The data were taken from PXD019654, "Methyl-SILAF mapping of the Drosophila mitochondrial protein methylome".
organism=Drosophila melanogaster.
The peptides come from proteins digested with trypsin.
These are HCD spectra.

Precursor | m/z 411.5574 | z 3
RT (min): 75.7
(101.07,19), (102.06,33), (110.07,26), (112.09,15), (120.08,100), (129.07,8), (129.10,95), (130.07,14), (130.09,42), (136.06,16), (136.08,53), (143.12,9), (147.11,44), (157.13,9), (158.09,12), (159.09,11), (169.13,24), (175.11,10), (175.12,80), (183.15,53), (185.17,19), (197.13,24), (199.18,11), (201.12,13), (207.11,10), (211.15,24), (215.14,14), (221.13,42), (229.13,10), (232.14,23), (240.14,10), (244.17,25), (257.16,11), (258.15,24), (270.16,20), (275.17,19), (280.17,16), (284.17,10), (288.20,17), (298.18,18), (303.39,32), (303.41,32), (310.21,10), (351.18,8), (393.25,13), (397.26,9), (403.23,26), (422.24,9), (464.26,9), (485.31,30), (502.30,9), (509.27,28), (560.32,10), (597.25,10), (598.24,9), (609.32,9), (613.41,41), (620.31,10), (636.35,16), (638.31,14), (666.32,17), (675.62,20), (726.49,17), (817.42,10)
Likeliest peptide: IPVTPSESFQK (99%)
Modified residues: none
Theoretical neutral mass: 1231.6449 Da
Precursor mass error: +4.5 ppm
Matched intensity: 41%
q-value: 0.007
Source protein: Glutamate dehydrogenase, mitochondrial (Gdh, P54385)
Location: 490-500
Protein's organism: Drosophila melanogaster
Observed mass: 1231.650 Da
What each peak is:
mz,ion
101.07,Imm-Q
102.06,Imm-E
120.08,Imm-F
129.10,y(1)-H2O
130.09,y(1)-NH3
147.11,y(1)
183.15,a(2)
211.15,b(2)
257.16,y(2)-H2O
258.15,y(2)-NH3
275.17,y(2)
280.17,PVT-H2O internal
298.18,PVT internal
310.21,b(3)
393.25,b(4)-H2O
422.24,y(3)
509.27,y(4)
620.31,y(5)-H2O
638.31,y(5)